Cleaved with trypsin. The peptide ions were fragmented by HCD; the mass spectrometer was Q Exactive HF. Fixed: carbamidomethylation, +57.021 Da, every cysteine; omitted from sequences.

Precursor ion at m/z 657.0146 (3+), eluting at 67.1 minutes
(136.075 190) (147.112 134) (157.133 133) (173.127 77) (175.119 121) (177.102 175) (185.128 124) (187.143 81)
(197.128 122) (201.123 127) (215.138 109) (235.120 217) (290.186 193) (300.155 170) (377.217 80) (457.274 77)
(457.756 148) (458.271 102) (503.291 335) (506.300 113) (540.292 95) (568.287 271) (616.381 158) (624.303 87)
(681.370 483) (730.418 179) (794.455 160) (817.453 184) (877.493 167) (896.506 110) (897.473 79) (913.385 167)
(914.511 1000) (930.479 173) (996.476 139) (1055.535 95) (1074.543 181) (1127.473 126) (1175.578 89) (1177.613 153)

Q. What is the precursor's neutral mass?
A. 1968.022 Da, where the mass equals 3 times (m/z − 1.00728).

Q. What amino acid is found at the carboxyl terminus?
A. Arginine [R].

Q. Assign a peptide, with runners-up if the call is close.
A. PHLGYILTCPSNLGTGLR
Certainty: firm, 99%

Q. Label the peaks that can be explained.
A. 136.08 is Y immonium, 175.12 is y1, 187.14 is internal-LT-CO, 197.13 is internal-LT-H2O, 215.14 is internal-LT, 235.12 is b2, 457.76 is y9(2+), 503.29 is y5, 540.29 is a5, 568.29 is b5, 616.38 is y6, 681.37 is b6, 730.42 is y7, 794.46 is b7, 817.45 is y8, 877.49 is b8-H2O, 896.51 is y9-H2O, 897.47 is y9-NH3, 914.51 is y9, 1055.54 is b9, 1074.54 is y10, 1175.58 is y11

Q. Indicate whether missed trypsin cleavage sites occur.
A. Missed cleavages: none.